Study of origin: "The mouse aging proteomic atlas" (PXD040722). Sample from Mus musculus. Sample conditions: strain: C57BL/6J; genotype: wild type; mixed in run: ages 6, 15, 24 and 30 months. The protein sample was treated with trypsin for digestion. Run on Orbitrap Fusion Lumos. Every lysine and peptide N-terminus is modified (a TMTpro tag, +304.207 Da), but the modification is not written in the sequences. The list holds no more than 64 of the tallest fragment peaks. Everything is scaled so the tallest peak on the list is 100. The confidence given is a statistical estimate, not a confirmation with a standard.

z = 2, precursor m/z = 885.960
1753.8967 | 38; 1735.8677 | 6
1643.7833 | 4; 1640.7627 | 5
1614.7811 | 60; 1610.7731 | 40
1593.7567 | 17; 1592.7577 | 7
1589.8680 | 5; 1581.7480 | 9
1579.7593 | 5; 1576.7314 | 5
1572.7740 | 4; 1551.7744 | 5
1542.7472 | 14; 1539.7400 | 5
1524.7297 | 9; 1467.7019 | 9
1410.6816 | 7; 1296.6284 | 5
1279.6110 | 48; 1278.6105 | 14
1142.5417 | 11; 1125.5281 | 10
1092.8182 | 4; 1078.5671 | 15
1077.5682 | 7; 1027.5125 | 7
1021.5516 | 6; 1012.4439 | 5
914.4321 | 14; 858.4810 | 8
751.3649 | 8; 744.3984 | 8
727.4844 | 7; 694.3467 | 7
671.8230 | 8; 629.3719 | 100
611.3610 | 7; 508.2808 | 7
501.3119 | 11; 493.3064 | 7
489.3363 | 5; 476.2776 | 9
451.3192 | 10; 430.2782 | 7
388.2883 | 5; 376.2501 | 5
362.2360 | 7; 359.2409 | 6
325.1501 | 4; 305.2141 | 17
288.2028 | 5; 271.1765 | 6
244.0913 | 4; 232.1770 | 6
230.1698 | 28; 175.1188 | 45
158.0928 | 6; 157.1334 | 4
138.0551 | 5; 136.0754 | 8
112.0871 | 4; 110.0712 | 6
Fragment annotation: 175.1188 = y1 +R | 288.2028 = y2 +L | 359.2409 = y3 +A | 430.2782 = y4 +A | 501.3119 = y5 +A | 629.3719 = y6 +Q | 744.3984 = y7 +D | 1077.5682 = y10 +GYL | 362.2360 = b1 +G | 476.2776 = b2 +N | 694.3467 = b3 +W[Dioxidation] | 751.3649 = b4 +G | 914.4321 = b5 +Y | 1027.5125 = b6 +L | 1142.5417 = b7 +D | 158.0928 = y1-NH3 | 271.1765 = y2-NH3 | 1278.6105 = y11-NH3 | 1579.7593 = b12-NH3 | 112.0871 = imm R-NH3 | 136.0754 = imm Y | 305.2141 = tag ion
ID: GNW[Dioxidation]GYLDQAAALR
Confidence in the match: 90%
Monoisotopic mass: 1769.9021 Da; Explained intensity: 40%; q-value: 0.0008; Protein match: Acylcarnitine hydrolase (Ces2c, Q91WG0); Measured neutral mass: 1769.905 Da; Order not fixed by the main ion series: none